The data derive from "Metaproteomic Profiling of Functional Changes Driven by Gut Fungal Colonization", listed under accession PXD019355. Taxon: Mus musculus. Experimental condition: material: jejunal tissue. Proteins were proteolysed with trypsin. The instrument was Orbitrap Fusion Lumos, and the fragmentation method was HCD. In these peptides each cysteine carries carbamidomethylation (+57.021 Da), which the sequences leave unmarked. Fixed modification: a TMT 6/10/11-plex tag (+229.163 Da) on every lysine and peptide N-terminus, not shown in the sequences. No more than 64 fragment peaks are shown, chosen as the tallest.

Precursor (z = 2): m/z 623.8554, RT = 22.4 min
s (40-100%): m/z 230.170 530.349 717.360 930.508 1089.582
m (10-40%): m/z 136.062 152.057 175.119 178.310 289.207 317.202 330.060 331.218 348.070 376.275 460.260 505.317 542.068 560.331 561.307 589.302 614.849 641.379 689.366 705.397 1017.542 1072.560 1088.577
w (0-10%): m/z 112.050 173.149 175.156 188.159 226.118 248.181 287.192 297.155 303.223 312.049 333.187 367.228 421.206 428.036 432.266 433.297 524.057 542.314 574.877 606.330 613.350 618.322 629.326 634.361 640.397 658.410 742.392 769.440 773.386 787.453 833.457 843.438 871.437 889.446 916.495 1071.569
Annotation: 376.275 y1 | 433.297 y2 | 530.349 y3 | 658.410 y4 | 787.453 y5 | 916.495 y6 | 331.218 b1 | 460.260 b2 | 589.302 b3 | 717.360 b4 | 871.437 b6 | 640.397 y4-H2O | 641.379 y4-NH3 | 769.440 y5-H2O | 303.223 a1 | 432.266 a2 | 561.307 a3 | 689.366 a4 | 843.438 a6 | 614.849 parent-H2O++ | 230.170 whole tag
Sequence: TEEQPGK (99%)
Mods: only the fixed ones | Chemical formula: C48[13C]8H93N11[15N]2O18 | Calculated monoisotopic mass: 1245.6971 Da | Precursor error: -0.7 ppm | Bond coverage: 6 of 6 | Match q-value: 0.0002 | Order not fixed by the main ion series: none